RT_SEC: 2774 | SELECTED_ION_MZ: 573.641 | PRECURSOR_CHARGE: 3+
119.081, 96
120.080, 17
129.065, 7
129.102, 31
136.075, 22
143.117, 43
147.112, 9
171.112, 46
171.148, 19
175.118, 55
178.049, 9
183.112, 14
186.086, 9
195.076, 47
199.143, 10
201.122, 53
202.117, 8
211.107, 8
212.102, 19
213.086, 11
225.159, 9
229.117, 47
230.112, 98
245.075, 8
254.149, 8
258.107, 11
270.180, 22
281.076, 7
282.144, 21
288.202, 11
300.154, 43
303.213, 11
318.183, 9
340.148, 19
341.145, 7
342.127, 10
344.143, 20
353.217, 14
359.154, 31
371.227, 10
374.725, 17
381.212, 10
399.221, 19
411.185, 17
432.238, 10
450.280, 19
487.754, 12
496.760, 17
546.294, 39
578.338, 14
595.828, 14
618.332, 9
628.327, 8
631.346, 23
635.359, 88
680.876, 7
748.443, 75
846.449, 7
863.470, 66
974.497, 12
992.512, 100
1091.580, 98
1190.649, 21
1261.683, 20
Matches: {"TQEVAVVEDLGQFKR": 0.99}
Elemental formula: C75H123N21O25; Cleavages seen: 13 of 14; Measured neutral mass: 1717.901 Da; Order not fixed by the main ion series: T1-Q2
Interpreted peaks: 120.080 = imm(F); 143.117 = int. VA-CO; 171.112 = int. VA; 171.148 = int. VV-CO; 175.118 = y1; 186.086 = int. GQ; 199.143 = int. VV; 201.122 = int. EV-CO; 202.117 = a2; 211.107 = int. EV-H2O; 212.102 = b2-H2O; 213.086 = b2-NH3; 229.117 = int. EV; 230.112 = b2; 245.075 = int. ED; 258.107 = int. QE; 270.180 = int. VAV; 282.144 = int. EVA-H2O; 300.154 = int. EVA; 303.213 = y2; 318.183 = y5²⁺; 341.145 = b3-H2O; 342.127 = b3-NH3; 344.143 = int. VED; 359.154 = b3; 374.725 = y6²⁺; 399.221 = int. EVAV; 432.238 = y7²⁺; 450.280 = y3; 487.754 = y8-H2O²⁺; 496.760 = y8²⁺; 546.294 = y9²⁺; 578.338 = y4; 595.828 = y10²⁺; 618.332 = y5-NH3; 628.327 = b6; 631.346 = y11²⁺; 635.359 = y5; 680.876 = y12²⁺; 748.443 = y6; 846.449 = y7-NH3; 863.470 = y7; 974.497 = y8-H2O; 992.512 = y8; 1091.580 = y9; 1190.649 = y10; 1261.683 = y11

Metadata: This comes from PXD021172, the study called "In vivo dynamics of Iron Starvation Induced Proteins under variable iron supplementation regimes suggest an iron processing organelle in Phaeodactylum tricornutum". Sample origin: Phaeodactylum tricornutum. Sample conditions: material: cells. Digestion was done with trypsin. Acquisition was done on Q Exactive Plus.